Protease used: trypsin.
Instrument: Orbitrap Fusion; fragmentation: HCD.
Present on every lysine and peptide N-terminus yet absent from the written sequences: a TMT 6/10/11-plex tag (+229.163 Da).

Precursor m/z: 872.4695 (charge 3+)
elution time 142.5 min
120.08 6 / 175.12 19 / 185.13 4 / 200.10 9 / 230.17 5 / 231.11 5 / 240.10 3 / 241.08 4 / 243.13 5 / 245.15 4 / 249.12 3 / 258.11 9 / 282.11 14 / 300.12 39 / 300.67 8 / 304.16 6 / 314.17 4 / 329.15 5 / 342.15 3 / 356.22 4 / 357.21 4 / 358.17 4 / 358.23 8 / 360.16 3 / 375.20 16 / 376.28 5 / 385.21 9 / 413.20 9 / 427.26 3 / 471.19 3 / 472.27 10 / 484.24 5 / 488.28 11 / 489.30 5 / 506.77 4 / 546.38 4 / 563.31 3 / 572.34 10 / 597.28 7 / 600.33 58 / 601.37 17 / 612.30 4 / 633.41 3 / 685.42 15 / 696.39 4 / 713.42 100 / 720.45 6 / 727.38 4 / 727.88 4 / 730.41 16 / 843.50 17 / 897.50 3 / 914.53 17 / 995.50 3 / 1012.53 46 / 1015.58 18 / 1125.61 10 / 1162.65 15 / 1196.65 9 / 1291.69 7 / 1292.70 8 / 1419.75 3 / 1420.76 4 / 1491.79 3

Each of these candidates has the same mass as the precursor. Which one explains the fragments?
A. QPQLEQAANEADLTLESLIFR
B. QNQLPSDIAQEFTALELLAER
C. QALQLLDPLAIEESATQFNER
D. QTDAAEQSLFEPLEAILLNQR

Pick B, QNQLPSDIAQEFTALELLAER.

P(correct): 99%
Annotation: b4 713.42, b3 600.33, b7 1012.53, internal PSD 300.12, y1 175.12, y9 1015.58, y5 601.37, y8 914.53, y7 843.50, y3 375.20, y6 730.41, y10 1162.65, a4 685.42, internal PSD-H2O 282.11, y4 488.28, a3 572.34, b2 472.27, b8 1125.61, internal AQ 200.10, internal LPSD 413.20, internal QE 258.11, b9 1196.65, b1 358.23, y11 iso1 1292.70, y11 1291.69, y2 304.16, immonium F 120.08, internal PSDIA 484.24, internal LE 243.13, whole tag 230.17, internal AQE 329.15, internal FT-H2O 231.11, y12 iso1 1420.76, internal PSDIAQ 612.30, internal LEL 356.22, internal IA 185.13, b4-NH3 696.39, internal ALE 314.17, y3-NH3 358.17, y12 1419.75, b6 897.50, internal ALEL 427.26, internal QE-H2O 240.10, internal FT 249.12, b7-NH3 995.50